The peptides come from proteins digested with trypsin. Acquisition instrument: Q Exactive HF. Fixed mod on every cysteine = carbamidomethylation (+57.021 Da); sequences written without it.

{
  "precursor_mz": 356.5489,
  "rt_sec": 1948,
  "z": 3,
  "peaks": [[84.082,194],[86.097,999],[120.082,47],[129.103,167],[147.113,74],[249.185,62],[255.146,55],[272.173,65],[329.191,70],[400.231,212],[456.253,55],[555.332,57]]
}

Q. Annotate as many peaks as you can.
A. L/I immonium (86.097) | y4 (400.231) | y3 (329.191) | y2 (272.173) | b5 (555.332) | y2-NH3 (255.146) | b4 (456.253)

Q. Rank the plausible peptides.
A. ALRDVLAGPR (confidence 99%)

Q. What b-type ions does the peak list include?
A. b4 and b5.